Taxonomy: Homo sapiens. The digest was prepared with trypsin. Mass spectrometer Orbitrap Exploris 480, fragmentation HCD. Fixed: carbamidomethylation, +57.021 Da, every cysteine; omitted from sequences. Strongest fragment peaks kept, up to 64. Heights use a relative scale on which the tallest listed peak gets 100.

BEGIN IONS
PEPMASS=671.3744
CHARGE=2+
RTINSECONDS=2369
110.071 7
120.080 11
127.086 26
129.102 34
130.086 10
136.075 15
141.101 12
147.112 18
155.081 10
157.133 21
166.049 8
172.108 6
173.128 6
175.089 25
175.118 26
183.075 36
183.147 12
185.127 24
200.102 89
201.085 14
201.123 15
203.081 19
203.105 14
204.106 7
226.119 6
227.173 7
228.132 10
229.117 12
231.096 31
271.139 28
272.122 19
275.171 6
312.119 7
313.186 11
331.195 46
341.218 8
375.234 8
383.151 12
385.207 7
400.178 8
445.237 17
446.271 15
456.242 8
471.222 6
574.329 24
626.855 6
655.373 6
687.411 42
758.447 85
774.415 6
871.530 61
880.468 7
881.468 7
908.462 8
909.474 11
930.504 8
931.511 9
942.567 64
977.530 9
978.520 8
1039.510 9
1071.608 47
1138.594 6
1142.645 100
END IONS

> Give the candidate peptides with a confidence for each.
AQAEALALQASLR
Posterior probability: 99%
Lower-ranked matches: none found

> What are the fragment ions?
ion	m/z
y11	1142.65
b2	200.10
y7	758.45
y9	942.57
y8	871.53
y10	1071.61
y6	687.41
b2-NH3	183.08
b3	271.14
y1	175.12
y5	574.33
AL internal	185.13
AL-CO internal	157.13
AEA internal	272.12
SL internal	201.12
y4	446.27
AE internal	201.09
b4-NH3	383.15
ALQ internal	313.19
y3	375.23
b4	400.18
AEAL internal	385.21
a2	172.11
SL-CO internal	173.13
y12-H2O 2+	626.86

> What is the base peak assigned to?
The signal at m/z 1142.645 corresponds to y11, namely the last 11 residues (AEALALQASLR), charge 1+.

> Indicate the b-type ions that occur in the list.
b2, b3 and b4.